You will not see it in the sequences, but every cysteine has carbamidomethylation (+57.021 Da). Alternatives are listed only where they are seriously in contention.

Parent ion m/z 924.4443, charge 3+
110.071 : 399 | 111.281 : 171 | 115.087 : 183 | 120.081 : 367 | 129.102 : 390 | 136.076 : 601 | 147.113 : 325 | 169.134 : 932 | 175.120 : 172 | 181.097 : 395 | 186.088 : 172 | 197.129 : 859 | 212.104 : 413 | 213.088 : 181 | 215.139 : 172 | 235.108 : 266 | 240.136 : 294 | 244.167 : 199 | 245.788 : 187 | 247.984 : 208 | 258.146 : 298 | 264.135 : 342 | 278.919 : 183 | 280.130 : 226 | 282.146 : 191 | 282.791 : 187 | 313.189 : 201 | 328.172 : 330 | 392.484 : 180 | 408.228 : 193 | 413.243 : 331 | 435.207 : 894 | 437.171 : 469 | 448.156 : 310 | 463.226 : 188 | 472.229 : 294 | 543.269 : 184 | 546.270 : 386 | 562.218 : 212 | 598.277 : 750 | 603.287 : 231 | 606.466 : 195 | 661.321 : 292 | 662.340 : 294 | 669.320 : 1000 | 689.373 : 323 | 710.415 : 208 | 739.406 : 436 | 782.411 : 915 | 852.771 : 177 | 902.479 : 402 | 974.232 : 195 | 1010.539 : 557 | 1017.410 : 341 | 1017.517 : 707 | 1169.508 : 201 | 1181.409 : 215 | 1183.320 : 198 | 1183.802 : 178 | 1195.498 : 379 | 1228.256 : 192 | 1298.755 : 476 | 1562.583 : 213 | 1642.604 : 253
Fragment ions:
ion	m/z
y1-H2O	129.102
imm Y	136.076
y1	147.113
a2	169.134
b2	197.129
internal GPG	212.104
y2-NH3	258.146
b3	328.172
internal PTTI	413.243
y3	435.207
internal M(+15.99)NAD	448.156
internal TTIM(+15.99)	463.226
b5	472.229
y4	598.277
y5	669.320
Assignment: PVMSGPGLYDPTTIM(+15.99)NADILAYCQK
Assignment confidence: low
Observed mass: 2770.311 Da

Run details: The sample under study is from Homo sapiens. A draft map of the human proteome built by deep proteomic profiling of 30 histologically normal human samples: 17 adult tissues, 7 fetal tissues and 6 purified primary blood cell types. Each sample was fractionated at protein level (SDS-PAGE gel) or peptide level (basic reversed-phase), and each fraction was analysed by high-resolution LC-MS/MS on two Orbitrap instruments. Experimental condition: clinical group: histologically normal; time: adult; material: adrenal gland; extract: SDS-PAGE gel protein fractionation; method: gel fractionation, LTQ Orbitrap Elite; fraction: 22. The digest was prepared with trypsin. Fragmented using HCD.